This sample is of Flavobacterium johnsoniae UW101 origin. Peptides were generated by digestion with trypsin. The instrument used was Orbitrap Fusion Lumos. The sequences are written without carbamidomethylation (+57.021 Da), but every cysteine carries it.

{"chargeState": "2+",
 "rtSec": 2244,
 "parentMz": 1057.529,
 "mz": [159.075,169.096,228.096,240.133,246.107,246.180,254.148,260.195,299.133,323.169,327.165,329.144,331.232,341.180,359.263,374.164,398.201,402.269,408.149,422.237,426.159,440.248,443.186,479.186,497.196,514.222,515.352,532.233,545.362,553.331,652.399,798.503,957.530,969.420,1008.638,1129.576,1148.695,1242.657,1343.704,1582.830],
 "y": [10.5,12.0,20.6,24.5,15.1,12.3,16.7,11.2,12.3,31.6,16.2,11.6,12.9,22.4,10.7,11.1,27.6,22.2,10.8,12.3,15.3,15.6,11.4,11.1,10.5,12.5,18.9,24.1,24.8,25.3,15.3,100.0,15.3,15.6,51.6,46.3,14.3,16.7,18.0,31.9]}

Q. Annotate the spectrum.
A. 260.20 is y2 +LK | 331.23 is y3 +A | 402.27 is y4 +A | 515.35 is y5 +L | 957.53 is y9 | 1129.58 is y11 +GD | 1242.66 is y12 +L | 1343.70 is y13 +T | 1582.83 is y16 +PAA | 159.08 is b2 +SA | 246.11 is b3 +S | 532.23 is b6 +TNA | 228.10 is b3-H2O | 329.14 is b4-H2O | 443.19 is b5-H2O | 514.22 is b6-H2O | 240.13 is APA internal | 341.18 is PAAT internal | 374.16 is ASTN internal

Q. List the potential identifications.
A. SASTNAPAATLGDNNDVLAALK [almost certain, 99%]

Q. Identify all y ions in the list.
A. y2, y3, y4, y5, y9, y11, y12, y13 and y16.

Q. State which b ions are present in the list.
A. b2, b3 and b6.

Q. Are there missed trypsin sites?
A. Missed sites: 0.

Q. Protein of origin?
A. 30S ribosomal protein S1 (rpsA, A5FG81), residues 561 to 582.